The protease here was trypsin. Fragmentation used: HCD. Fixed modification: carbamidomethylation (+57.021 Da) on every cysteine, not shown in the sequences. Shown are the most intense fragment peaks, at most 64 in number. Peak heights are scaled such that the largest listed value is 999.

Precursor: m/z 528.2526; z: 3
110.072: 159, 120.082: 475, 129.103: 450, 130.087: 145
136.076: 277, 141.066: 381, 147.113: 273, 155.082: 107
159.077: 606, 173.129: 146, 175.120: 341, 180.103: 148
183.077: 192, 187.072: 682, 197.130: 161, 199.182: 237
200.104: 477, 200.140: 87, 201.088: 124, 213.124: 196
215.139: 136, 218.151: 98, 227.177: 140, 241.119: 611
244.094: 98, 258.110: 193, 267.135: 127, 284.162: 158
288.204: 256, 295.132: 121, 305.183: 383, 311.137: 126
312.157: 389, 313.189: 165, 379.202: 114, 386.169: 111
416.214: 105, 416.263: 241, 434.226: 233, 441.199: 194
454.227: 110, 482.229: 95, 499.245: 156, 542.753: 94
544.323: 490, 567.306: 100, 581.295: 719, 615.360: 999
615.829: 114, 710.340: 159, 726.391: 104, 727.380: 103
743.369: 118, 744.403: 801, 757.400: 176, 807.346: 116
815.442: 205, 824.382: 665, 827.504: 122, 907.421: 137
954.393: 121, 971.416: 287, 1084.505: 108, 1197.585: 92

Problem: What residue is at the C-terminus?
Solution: Residue: lysine (K).

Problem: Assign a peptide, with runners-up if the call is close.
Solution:
- GEAQLLM(+15.99)NEFESAK - 99%

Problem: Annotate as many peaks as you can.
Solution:
581.295  y5
187.072  b2
824.382  y7
159.077  a2
120.082  imm. F
129.103  y1-H2O
305.183  y3
971.416  y8
147.113  y1
434.226  y4
258.110  b3
313.189  int AQL
710.340  y6
130.087  y1-NH3
907.421  y8-CH4SO
954.393  y8-NH3
386.169  b4
1084.505  y9
416.214  y4-H2O
218.151  y2
482.229  b5-NH3
542.753  y9++
1197.585  y10
200.140  y2-H2O